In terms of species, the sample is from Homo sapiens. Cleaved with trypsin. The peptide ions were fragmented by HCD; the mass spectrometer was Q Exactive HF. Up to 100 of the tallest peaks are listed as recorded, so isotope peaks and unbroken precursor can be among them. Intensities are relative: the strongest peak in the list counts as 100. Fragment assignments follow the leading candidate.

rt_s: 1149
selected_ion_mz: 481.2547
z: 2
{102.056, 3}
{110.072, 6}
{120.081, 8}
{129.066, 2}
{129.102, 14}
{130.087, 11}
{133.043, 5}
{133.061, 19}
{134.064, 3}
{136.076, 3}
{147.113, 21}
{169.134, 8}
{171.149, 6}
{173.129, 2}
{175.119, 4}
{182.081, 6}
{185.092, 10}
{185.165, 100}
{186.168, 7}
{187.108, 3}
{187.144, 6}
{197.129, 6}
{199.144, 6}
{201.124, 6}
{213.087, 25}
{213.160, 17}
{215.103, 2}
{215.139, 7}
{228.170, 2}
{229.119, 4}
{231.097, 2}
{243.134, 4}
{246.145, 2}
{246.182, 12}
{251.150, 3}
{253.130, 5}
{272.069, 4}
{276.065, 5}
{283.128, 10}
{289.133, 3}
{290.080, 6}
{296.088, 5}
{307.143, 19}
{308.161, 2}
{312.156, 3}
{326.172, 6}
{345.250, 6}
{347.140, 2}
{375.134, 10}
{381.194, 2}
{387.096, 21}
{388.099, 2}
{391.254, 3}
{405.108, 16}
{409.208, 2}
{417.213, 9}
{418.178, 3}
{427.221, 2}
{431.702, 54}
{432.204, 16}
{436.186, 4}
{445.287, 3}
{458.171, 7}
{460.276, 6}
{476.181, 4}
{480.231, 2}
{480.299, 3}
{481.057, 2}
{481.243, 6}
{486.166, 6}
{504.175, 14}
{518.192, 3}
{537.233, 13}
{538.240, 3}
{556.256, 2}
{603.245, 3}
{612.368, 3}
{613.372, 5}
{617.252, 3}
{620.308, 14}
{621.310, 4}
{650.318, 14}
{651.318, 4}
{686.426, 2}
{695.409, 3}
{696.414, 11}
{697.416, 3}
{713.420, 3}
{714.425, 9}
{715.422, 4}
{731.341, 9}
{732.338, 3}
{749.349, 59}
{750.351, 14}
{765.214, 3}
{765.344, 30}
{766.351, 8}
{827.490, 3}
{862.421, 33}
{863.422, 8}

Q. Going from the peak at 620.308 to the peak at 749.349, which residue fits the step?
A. The spacing of 129.041 matches glutamate (E), whose residue mass is 129.043.

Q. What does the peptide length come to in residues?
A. Residue count: 8.

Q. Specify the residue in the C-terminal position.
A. Residue: lysine (K).

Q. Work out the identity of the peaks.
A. 185.17 a2 | 749.35 y6 | 147.11 y1 | 387.10 internal-EC(+57.02)D-H2O | 213.16 b2 | 405.11 internal-EC(+57.02)D | 129.10 y1-H2O | 750.35 y6 13C | 504.18 internal-EC(+57.02)DV | 620.31 y5 | 246.18 y2 | 130.09 y1-NH3 | 375.13 internal-C(+57.02)DV | 731.34 y6-H2O | 186.17 a2 13C | 345.25 y3 | 460.28 y4 | 133.04 immonium C(cam) | 621.31 y5 13C | 102.06 immonium E | 518.19 internal-IEC(+57.02)D | 732.34 y6-H2O 13C | 388.10 internal-EC(+57.02)D-H2O 13C | 228.17 y2-H2O

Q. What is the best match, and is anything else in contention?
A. {"VIEC(+57.02)DVVK": 0.99}
Likely co-fragmented peptide: VPDITEC(+57.02)K, charge 2, m/z 481.24; its peaks: 197.13 b2 | 307.14 y2 | 312.16 b3 | 436.19 y3 | 537.23 y4 | 650.32 y5 | 765.34 y6